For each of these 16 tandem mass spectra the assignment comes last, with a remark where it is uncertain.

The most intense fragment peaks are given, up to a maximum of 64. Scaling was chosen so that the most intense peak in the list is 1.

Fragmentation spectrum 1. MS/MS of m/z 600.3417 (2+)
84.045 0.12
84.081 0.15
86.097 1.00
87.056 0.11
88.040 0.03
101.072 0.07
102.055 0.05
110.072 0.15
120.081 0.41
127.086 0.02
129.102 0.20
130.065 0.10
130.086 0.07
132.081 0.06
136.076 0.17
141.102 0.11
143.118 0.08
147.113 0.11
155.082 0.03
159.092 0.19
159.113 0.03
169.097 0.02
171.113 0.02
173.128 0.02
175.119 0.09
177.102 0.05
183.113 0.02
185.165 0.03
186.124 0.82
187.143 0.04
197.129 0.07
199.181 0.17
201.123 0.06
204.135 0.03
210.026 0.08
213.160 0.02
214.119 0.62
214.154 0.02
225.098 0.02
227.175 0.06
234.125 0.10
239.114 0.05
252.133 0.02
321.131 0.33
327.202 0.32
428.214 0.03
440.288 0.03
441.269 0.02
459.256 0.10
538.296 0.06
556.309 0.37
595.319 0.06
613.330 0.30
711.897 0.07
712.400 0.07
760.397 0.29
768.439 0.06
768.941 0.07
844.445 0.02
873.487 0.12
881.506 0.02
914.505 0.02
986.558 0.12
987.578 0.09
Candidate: [+57.0215]-GVLLFGPPGTGK - favoured
Assignments: {"immonium K-NH3": 84.081, "immonium L/I": 86.097, "a1": 87.056, "immonium F": 120.081, "internal GP-CO": 127.086, "y1-H2O": 129.102, "y1-NH3": 130.086, "y1": 147.113, "internal GP": 155.082, "internal VL-CO": 185.165, "a2": 186.124, "internal LL-CO": 199.181, "y2": 204.135, "internal VL": 213.160, "b2": 214.119, "internal LL": 227.175, "internal GPP": 252.133, "b3": 327.202, "b4": 440.288, "y5": 459.256, "y6-H2O": 538.296, "y6": 556.309, "y7-H2O": 595.319, "y7": 613.330, "y8": 760.397, "y9": 873.487, "y10": 986.558}

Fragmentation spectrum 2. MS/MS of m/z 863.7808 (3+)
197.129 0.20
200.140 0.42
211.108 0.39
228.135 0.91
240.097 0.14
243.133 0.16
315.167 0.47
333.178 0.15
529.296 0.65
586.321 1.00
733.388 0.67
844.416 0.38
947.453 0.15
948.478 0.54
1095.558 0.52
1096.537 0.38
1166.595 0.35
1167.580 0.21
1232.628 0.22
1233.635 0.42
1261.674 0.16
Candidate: NLSPVVSNELLEQAFSQFGPVE[+57.0215]K - outside chance; NLSPVVSNELLEQAFSQFGPVEK[+57.0215] - outside chance
Assignments (best match): {"internal PV": 197.129, "a2": 200.140, "b2-NH3": 211.108, "b2": 228.135, "internal EL": 243.133, "b3": 315.167, "y2": 333.178, "y4": 529.296, "y5": 586.321, "y6": 733.388, "y7-NH3": 844.416, "y8": 948.478, "y9": 1095.558, "y10": 1166.595}

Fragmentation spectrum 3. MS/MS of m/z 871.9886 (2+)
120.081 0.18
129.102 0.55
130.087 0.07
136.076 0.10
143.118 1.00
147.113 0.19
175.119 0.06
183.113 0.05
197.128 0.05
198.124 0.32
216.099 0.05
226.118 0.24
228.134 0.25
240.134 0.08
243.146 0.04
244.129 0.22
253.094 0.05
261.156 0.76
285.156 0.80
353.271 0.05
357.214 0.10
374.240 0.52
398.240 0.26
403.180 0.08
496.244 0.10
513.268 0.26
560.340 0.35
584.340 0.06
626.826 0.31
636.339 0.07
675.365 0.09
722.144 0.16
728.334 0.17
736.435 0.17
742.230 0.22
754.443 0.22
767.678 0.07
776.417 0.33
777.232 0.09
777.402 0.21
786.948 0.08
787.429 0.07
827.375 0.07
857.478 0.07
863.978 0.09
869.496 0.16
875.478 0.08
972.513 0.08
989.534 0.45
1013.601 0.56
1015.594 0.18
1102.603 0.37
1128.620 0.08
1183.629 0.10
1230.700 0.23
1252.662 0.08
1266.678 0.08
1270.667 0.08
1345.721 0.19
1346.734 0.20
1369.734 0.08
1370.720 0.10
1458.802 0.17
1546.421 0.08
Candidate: [+57.0215]-INLDKLNVTDSVINK - favoured
Assignments: {"y1-H2O": 129.102, "y1-NH3": 130.087, "a1": 143.118, "y1": 147.113, "internal NL": 228.134, "y2-H2O": 243.146, "y2-NH3": 244.129, "y2": 261.156, "b2": 285.156, "y3-NH3": 357.214, "y3": 374.240, "b3": 398.240, "internal VTDS": 403.180, "b4-NH3": 496.244, "b4": 513.268, "y5": 560.340, "b11-H2O++": 626.826, "y6": 675.365, "b6-H2O": 736.435, "b6": 754.443, "y7": 776.417, "y8-H2O": 857.478, "y8": 875.478, "y9-NH3": 972.513, "y9": 989.534, "y10": 1102.603, "b10": 1183.629, "y11": 1230.700, "b11-H2O": 1252.662, "b11": 1270.667, "y12": 1345.721, "y12 13C": 1346.734, "b12": 1369.734, "y13": 1458.802}

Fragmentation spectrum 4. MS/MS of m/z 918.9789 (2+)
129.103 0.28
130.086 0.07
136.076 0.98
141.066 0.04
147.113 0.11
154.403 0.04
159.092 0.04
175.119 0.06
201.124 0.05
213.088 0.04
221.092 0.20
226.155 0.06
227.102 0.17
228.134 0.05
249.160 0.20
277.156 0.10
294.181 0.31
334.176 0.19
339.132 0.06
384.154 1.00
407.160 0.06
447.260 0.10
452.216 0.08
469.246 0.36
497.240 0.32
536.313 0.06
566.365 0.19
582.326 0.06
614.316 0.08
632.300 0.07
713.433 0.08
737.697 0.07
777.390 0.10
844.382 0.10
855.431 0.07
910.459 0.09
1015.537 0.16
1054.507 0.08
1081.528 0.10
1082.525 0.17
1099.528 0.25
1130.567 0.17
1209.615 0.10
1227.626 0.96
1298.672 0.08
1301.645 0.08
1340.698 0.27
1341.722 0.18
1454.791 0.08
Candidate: YGYILPDITKDELFK with a sodium ion in place of a proton (+21.982 Da) (unlocalised) - probable
Source protein: Large ribosomal subunit protein uL15m (MRPL15, Q9P015)
Organism: Homo sapiens
Assignments: {"y1-H2O": 129.103, "y1-NH3": 130.086, "immonium Y": 136.076, "y1": 147.113, "internal PD": 213.088, "b2": 221.092, "y2-NH3": 277.156, "y2": 294.181, "internal GYI": 334.176, "b3": 384.154, "internal GYIL": 447.260, "a4": 469.246, "b4": 497.240, "y4": 536.313, "y10++": 614.316, "prec-NH3++": 910.459, "y8": 1015.537, "y9": 1130.567, "y10-H2O": 1209.615, "y10": 1227.626, "b11": 1301.645, "y11": 1340.698}

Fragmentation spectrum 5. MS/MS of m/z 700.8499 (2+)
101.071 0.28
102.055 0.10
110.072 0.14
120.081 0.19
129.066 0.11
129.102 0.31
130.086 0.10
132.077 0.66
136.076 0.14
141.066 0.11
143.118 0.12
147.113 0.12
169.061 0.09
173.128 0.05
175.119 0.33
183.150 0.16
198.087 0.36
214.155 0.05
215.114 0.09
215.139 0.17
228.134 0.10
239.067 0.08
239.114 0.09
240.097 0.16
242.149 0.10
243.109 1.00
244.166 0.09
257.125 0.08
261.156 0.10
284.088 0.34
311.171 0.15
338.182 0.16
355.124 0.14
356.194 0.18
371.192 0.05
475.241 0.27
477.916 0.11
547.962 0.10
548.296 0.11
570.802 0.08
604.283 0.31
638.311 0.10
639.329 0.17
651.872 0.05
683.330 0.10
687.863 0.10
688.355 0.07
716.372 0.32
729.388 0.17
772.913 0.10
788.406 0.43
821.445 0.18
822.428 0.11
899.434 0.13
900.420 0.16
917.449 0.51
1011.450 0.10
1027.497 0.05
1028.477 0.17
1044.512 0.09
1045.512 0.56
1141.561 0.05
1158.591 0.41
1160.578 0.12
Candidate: [+57.0215]-GQLQEAIEHYR - favoured
Assignments: {"immonium Q": 101.071, "immonium E": 102.055, "immonium H": 110.072, "immonium Y": 136.076, "y1": 175.119, "internal QL-CO": 214.155, "a2": 215.114, "internal QL": 242.149, "b2": 243.109, "y2": 338.182, "b3": 356.194, "internal LQE": 371.192, "y3": 475.241, "y4": 604.283, "y6": 788.406, "y7-H2O": 899.434, "y7-NH3": 900.420, "y7": 917.449, "y8-H2O": 1027.497, "y8-NH3": 1028.477, "y8": 1045.512, "y9-NH3": 1141.561, "y9": 1158.591}

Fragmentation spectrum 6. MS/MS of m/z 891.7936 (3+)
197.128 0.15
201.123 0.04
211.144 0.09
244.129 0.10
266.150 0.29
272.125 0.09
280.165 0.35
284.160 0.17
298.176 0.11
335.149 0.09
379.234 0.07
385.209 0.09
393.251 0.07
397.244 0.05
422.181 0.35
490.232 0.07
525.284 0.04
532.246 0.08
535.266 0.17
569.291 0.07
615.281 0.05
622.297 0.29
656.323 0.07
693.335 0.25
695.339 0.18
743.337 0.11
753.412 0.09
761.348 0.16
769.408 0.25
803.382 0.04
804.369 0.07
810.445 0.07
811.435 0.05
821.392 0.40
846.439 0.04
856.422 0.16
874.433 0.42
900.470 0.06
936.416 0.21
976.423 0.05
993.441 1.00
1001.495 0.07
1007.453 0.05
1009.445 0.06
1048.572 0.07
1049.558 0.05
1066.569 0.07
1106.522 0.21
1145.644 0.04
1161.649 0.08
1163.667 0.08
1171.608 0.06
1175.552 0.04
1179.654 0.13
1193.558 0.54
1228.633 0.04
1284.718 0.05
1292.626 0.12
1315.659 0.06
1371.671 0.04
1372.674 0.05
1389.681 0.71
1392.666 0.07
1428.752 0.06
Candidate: no peptide assigned

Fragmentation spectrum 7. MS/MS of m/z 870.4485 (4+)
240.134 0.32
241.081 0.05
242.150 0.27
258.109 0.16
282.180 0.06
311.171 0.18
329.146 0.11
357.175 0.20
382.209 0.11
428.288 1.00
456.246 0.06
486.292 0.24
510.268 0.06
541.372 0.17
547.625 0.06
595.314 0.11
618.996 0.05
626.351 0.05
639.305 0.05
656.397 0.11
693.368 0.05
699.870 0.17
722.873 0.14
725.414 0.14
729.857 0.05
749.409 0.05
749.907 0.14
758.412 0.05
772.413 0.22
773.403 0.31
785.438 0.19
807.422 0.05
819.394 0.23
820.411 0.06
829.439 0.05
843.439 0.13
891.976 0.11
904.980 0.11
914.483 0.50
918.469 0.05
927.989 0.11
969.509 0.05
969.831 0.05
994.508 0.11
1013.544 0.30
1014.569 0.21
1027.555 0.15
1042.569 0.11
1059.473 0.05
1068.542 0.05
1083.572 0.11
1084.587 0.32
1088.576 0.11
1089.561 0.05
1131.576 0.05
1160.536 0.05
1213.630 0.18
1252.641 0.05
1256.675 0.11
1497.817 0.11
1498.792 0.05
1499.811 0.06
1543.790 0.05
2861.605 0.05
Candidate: IQDVGLVPM[+15.9949]GGVMSGAVPAAAAQEAVEEDIPIAKE - favoured; IQDVGLVPMGGVM[+15.9949]SGAVPAAAAQEAVEEDIPIAKE - outside chance
Source protein: Large ribosomal subunit protein bL12m (MRPL12, P52815)
Organism: Homo sapiens
Assignments (best match): {"b2": 242.150, "b3": 357.175, "b4": 456.246, "b6": 626.351, "b7": 725.414, "y7": 785.438, "y8": 914.483, "b9": 969.509, "y11": 1213.630}

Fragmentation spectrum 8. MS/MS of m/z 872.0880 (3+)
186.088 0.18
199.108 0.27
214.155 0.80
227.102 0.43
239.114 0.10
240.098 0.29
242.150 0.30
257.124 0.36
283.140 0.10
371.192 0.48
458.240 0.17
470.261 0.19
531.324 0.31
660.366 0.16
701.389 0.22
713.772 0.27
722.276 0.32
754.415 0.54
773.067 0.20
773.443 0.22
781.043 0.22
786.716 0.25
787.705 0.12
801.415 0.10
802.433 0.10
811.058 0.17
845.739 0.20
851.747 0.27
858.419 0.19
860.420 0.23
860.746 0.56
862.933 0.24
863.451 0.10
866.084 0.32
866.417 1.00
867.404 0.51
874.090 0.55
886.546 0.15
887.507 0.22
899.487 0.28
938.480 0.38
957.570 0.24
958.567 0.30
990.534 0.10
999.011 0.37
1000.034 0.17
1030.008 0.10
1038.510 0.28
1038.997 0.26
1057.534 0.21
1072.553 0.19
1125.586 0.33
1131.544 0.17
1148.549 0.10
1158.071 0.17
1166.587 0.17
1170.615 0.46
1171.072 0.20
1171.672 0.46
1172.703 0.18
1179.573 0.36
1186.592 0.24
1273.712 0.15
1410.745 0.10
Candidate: QGAPGQGGGGGLSHEDTLALLEGLVSR and a calcium ion in place of two protons (+37.947 Da), position not fixed by the fragments - uncertain
Assignments: {"b2": 186.088, "b3-H2O": 239.114, "b3-NH3": 240.098, "b3": 257.124, "internal PGQ": 283.140, "y5": 531.324, "y6": 660.366, "b16-NH3++": 713.772, "b16++": 722.276, "y7": 773.443, "y24+++": 786.716, "prec-H2O+++": 866.084, "prec-NH3+++": 866.417, "y8": 886.546, "y9": 957.570, "y21-NH3++": 1030.008, "y21++": 1038.510, "y24-NH3++": 1171.072, "y24++": 1179.573}

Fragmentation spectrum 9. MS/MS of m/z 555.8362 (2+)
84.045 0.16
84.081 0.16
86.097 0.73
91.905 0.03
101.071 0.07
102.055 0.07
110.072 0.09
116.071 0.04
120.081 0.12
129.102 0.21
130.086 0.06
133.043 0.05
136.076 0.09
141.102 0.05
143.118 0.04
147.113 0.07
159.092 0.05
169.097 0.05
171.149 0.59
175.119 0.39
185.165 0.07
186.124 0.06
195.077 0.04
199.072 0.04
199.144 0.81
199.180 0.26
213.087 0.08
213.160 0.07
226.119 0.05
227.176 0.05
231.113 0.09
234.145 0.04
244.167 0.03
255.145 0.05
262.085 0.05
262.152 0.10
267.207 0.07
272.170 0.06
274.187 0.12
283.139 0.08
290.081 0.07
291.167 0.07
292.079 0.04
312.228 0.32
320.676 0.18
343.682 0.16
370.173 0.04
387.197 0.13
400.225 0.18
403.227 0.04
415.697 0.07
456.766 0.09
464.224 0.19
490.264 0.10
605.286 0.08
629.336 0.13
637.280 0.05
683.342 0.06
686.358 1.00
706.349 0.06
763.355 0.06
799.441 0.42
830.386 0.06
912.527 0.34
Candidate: VVLIGGK[+57.0215]PDR - favoured
Assignments: {"immonium L/I": 86.097, "a2": 171.149, "y1": 175.119, "internal VL-CO": 185.165, "b2": 199.144, "internal LI-CO": 199.180, "internal PD": 213.087, "internal VL": 213.160, "internal LI": 227.176, "b3": 312.228, "y6++": 343.682, "y3-NH3": 370.173, "y3": 387.197, "y7++": 400.225, "y8++": 456.766, "y5": 629.336, "y6": 686.358, "y7": 799.441, "y8": 912.527}

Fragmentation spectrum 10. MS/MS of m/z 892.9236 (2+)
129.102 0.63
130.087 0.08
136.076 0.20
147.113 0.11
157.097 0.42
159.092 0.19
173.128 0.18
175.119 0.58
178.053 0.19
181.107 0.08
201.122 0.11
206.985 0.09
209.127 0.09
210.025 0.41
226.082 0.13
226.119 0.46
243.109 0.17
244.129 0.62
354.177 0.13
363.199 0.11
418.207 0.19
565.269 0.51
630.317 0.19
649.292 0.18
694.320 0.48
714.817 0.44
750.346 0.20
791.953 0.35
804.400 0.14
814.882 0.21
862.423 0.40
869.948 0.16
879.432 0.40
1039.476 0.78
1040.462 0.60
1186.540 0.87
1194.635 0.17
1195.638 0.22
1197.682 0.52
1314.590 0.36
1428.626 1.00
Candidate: GVSINQFC[+57.0215]K[+57.0215]EFNER - favoured
Assignments: {"a2": 129.102, "b2": 157.097, "internal SI-CO": 173.128, "y1": 175.119, "internal SI": 201.122, "b3-H2O": 226.119, "internal NQ": 243.109, "b3": 244.129, "y3": 418.207, "y4": 565.269, "y9-NH3++": 649.292, "y5": 694.320, "y10++": 714.817, "y12++": 814.882, "y6": 879.432, "y7": 1039.476, "y8": 1186.540, "y9": 1314.590, "y10": 1428.626}

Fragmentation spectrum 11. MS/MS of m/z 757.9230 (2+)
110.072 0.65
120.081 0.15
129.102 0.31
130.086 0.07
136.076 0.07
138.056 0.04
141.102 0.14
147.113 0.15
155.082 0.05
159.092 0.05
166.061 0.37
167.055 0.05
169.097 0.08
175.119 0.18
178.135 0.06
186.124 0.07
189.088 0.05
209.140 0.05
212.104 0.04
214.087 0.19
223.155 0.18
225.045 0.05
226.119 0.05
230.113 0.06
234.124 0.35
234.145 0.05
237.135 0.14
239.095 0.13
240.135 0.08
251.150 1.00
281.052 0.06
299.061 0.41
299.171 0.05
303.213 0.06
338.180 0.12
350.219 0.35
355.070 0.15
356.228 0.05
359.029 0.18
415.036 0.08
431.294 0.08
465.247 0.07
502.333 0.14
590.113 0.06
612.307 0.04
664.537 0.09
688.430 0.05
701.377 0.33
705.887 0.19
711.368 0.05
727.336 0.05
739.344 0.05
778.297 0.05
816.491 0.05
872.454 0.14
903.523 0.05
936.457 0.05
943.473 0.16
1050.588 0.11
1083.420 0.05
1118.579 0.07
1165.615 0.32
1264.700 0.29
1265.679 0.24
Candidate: IHVDFSQSVAK[+57.0215]VK - favoured
Assignments: {"immonium H": 110.072, "immonium F": 120.081, "y1-H2O": 129.102, "y1-NH3": 130.086, "y1": 147.113, "internal HV-CO": 209.140, "a2": 223.155, "internal HV": 237.135, "b2": 251.150, "b3": 350.219, "internal VAK[+57.0215]": 356.228, "y3": 431.294, "b4": 465.247, "y4": 502.333, "b5": 612.307, "y6": 688.430, "y12++": 701.377, "y7": 816.491, "y8": 903.523, "y9": 1050.588, "y10": 1165.615, "y11": 1264.700}

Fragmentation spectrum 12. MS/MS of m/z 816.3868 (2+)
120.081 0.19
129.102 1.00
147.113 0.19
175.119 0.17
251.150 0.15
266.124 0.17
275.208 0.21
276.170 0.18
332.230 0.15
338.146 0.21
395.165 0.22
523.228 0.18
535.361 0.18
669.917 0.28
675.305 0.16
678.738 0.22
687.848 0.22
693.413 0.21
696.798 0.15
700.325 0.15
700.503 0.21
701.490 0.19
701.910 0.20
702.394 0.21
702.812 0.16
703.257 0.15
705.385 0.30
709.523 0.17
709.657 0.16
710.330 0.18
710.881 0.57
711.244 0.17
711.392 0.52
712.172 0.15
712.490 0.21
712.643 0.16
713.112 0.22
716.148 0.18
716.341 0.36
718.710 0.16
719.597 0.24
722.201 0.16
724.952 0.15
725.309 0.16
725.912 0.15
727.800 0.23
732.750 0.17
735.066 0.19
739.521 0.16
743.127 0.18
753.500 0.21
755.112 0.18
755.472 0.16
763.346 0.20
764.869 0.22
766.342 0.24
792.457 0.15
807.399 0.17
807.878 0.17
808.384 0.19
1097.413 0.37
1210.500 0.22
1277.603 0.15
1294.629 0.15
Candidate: unidentified

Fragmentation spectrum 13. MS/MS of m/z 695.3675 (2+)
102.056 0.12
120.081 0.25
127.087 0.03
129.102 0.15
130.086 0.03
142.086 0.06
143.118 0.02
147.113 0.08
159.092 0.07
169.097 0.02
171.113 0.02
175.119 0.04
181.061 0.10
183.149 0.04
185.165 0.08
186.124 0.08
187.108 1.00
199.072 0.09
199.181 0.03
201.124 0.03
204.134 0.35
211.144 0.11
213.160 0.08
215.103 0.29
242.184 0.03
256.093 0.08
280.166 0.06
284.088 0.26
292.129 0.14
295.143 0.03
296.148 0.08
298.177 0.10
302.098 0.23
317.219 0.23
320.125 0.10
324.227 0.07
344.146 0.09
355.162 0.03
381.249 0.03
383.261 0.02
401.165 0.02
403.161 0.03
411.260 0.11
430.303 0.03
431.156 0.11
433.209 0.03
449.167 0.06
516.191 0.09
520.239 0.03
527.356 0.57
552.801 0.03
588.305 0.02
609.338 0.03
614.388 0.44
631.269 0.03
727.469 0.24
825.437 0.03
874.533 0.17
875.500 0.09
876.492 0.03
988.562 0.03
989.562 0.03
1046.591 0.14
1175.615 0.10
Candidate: DVED[+57.0215]FLSPLLGK - favoured
Assignments: {"immonium E": 102.056, "immonium F": 120.081, "y1-H2O": 129.102, "y1-NH3": 130.086, "internal LG-CO": 143.118, "y1": 147.113, "internal LG": 171.113, "internal PL-CO": 183.149, "y2-H2O": 186.124, "a2": 187.108, "internal LS": 201.124, "y2": 204.134, "internal PL": 211.144, "b2": 215.103, "internal LSP-H2O": 280.166, "internal ED[+57.0215]-H2O": 284.088, "internal D[+57.0215]F-CO": 292.129, "internal LSP": 298.177, "internal ED[+57.0215]": 302.098, "y3": 317.219, "internal D[+57.0215]F": 320.125, "internal PLL": 324.227, "b3": 344.146, "internal PLLG": 381.249, "internal VED[+57.0215]": 401.165, "internal LSPL": 411.260, "y4": 430.303, "internal ED[+57.0215]F-H2O": 431.156, "internal D[+57.0215]FL": 433.209, "internal ED[+57.0215]F": 449.167, "b4": 516.191, "internal D[+57.0215]FLS": 520.239, "y5": 527.356, "y6": 614.388, "y7": 727.469, "y8": 874.533, "y9": 1046.591, "y10": 1175.615}

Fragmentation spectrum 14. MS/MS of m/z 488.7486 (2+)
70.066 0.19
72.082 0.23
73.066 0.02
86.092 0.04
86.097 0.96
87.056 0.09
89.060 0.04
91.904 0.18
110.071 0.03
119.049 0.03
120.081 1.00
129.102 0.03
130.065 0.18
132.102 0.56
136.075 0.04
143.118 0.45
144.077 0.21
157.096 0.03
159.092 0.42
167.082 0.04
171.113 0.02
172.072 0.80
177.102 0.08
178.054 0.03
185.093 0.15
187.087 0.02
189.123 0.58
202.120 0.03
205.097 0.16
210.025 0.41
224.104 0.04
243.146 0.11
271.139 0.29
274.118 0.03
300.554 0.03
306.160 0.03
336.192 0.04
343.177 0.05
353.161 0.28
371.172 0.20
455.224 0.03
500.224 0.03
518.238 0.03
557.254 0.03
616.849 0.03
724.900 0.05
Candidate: [+57.0215]-GGVPSWFGL - favoured
Assignments: {"immonium P": 70.066, "immonium V": 72.082, "immonium L/I": 86.097, "a1": 87.056, "immonium F": 120.081, "internal GV-CO": 129.102, "y1": 132.102, "a2": 144.077, "internal GV": 157.096, "immonium W": 159.092, "internal PS-H2O": 167.082, "y2-H2O": 171.113, "b2": 172.072, "internal FG-CO": 177.102, "internal PS": 185.093, "y2": 189.123, "internal FG": 205.097, "a3": 243.146, "b3": 271.139, "internal SW": 274.118, "y3": 336.192, "internal PSW-H2O": 353.161, "internal PSW": 371.172, "b5": 455.224, "internal PSWF": 518.238}

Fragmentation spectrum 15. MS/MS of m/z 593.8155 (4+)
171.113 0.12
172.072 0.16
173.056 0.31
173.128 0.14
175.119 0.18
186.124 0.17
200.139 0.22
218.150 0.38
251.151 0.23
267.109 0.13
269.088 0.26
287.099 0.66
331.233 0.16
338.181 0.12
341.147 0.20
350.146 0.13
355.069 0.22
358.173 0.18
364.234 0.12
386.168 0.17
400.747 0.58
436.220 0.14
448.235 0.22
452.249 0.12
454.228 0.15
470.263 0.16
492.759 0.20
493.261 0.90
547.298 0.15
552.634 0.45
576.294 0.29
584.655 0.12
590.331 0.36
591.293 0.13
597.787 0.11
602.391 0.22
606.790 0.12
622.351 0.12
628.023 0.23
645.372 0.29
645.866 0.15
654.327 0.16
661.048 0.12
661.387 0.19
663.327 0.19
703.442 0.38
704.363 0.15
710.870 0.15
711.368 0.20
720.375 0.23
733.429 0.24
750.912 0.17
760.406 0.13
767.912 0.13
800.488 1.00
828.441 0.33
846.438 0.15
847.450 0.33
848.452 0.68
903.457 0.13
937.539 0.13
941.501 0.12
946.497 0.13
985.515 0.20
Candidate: unassigned

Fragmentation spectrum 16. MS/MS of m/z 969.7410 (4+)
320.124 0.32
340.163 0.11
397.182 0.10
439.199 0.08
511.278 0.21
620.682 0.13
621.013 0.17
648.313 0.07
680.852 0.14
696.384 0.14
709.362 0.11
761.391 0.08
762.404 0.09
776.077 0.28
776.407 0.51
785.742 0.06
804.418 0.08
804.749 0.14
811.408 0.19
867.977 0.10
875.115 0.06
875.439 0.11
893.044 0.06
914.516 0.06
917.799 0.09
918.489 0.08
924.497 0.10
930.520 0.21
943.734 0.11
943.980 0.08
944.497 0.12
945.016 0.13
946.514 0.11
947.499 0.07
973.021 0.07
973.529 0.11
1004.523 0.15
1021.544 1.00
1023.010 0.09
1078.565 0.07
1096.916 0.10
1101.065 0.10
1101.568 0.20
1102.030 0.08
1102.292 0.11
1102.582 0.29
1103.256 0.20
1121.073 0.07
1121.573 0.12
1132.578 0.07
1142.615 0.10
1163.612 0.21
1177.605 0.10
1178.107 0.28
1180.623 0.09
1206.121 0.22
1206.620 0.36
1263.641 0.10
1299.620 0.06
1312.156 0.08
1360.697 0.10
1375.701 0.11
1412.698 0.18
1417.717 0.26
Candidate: GDFFPPERPQQLPH[+57.0215]GLGGIGMGLGPGGQPIDANHLNK - outside chance; GDFFPPERPQQLPHGLGGIGM[+57.0215]GLGPGGQPIDANHLNK - outside chance
Assignments (best match): {"b3": 320.124, "internal PGGQ": 340.163, "y9++": 511.278, "internal PIDANH": 648.313, "y13++": 680.852, "y6": 696.384, "y14++": 709.362, "y7": 811.408, "y8": 924.497, "y9-NH3": 1004.523, "y9": 1021.544, "y23-NH3++": 1078.565, "y10-NH3": 1132.578, "y11": 1206.620, "y12": 1263.641, "b11": 1299.620, "y13": 1360.697, "b12": 1412.698, "y14": 1417.717}

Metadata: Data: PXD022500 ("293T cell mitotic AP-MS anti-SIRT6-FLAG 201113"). The biological source of the sample is Homo sapiens. Sample details: strain: HEK293T; material: cells; treatment: paclitaxel (mitotic arrest); time: mitosis; medium: DMEM with 10% fetal bovine serum; extract: anti-FLAG immunoprecipitation, in-gel digest. Cleavage enzyme: trypsin. Recorded with HCD fragmentation (instrument: Q Exactive HF).